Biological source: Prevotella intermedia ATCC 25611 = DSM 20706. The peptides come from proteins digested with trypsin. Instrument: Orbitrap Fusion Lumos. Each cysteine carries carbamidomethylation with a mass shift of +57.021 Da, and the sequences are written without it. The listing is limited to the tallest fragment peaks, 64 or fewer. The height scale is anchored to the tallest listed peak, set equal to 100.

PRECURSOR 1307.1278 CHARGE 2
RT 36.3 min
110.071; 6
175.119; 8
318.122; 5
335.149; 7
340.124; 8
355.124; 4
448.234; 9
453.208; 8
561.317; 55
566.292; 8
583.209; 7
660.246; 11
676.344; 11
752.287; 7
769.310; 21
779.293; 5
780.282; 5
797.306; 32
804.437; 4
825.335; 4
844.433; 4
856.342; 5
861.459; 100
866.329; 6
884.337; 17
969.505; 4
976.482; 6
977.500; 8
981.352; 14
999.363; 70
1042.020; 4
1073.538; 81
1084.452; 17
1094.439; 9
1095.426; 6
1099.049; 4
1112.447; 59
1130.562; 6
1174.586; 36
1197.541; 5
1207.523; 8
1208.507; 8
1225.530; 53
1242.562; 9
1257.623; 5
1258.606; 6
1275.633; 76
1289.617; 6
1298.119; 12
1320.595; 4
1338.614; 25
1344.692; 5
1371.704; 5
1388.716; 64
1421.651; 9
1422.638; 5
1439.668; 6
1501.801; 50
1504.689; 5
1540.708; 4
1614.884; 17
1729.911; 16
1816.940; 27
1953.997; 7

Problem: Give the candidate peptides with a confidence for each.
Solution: ASEENEHSDIIITTPDGKDILCR - 0.99

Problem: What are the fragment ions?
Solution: imm. H at 110.071 | y1 at 175.119 | y2-NH3 at 318.122 | y2 at 335.149 | internal-HSD at 340.124 | y3 at 448.234 | internal-HSDI at 453.208 | y4 at 561.317 | b6 at 660.246 | y5 at 676.344 | a7 at 769.310 | b7-H2O at 779.293 | b7-NH3 at 780.282 | b7 at 797.306 | y6 at 804.437 | y7-NH3 at 844.433 | a8 at 856.342 | y7 at 861.459 | b8-H2O at 866.329 | b8 at 884.337 | y8 at 976.482 | y17²⁺ at 977.500 | b9-H2O at 981.352 | b9 at 999.363 | y18²⁺ at 1042.020 | y9 at 1073.538 | a10 at 1084.452 | b10-H2O at 1094.439 | b10-NH3 at 1095.426 | y19²⁺ at 1099.049 | b10 at 1112.447 | y10 at 1174.586 | a11 at 1197.541 | b11-H2O at 1207.523 | b11-NH3 at 1208.507 | b11 at 1225.530 | y11-H2O at 1257.623 | y11-NH3 at 1258.606 | y11 at 1275.633 | p-H2O²⁺ at 1298.119 | b12-H2O at 1320.595 | b12 at 1338.614 | y12 at 1388.716 | b13-H2O at 1421.651 | b13-NH3 at 1422.638 | b13 at 1439.668 | y13 at 1501.801 | b14 at 1540.708 | y14 at 1614.884 | y15 at 1729.911 | y16 at 1816.940 | y17 at 1953.997